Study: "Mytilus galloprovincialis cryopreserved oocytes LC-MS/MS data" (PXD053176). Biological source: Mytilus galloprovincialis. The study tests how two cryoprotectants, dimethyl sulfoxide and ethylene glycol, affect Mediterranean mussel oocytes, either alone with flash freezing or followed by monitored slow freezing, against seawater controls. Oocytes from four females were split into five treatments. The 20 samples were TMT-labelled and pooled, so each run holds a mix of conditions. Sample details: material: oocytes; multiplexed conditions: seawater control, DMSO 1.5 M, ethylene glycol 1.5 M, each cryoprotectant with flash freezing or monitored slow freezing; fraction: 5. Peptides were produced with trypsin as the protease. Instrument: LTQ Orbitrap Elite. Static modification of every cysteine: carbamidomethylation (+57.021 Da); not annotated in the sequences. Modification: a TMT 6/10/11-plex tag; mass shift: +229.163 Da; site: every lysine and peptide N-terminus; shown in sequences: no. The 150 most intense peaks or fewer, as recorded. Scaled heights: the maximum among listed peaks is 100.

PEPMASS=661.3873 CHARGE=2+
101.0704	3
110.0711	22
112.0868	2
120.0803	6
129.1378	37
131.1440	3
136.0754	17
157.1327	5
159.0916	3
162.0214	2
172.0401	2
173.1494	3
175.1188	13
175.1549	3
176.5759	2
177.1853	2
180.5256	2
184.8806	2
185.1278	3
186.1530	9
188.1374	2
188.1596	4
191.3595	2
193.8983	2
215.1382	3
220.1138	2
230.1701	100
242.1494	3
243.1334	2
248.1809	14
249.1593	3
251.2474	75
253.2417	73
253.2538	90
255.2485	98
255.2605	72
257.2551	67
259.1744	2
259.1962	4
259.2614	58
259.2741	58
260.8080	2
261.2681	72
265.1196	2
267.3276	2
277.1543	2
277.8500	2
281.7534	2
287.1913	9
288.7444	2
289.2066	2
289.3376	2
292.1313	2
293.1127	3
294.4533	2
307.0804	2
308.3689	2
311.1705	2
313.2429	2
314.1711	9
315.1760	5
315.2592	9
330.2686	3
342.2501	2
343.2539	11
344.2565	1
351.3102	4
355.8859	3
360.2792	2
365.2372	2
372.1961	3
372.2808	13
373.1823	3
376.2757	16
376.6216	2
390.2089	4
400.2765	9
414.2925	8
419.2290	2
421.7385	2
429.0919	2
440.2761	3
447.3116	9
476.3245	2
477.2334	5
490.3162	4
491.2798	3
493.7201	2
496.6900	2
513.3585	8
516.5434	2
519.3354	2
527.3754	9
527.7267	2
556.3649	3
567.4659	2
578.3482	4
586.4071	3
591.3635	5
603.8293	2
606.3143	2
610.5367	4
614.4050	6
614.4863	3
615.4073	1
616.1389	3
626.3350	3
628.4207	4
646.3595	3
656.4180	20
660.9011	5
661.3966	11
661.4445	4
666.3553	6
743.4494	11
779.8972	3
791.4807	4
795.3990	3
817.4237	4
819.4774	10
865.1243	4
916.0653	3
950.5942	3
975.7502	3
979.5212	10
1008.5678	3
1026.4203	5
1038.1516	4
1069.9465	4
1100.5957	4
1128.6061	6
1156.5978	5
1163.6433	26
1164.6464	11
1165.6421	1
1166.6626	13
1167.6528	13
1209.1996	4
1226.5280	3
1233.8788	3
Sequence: IAIEYIQSR
Posterior probability: 0.90
Not ruled out: none
Calculated mass: 1320.7604 Da
Bond coverage: 7 of 8
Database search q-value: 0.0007
Measured neutral mass: 1320.760 Da
Assigned peaks: y1 (175.1188); y3 (390.2089); y5 (666.3553); y6 (795.3990); y8 (979.5212); b1 (343.2539); b2 (414.2925); b3 (527.3754); b4 (656.4180); b5 (819.4774); y3-H2O (372.1961); y3-NH3 (373.1823); a1 (315.2592); a4 (628.4207); a5 (791.4807); imm(Q) (101.0704); imm(R-NH3) (112.0868); imm(Y) (136.0754); whole tag (230.1701); reporter ion (129.1378); reporter ion (131.1440); b1 M+1 (344.2565)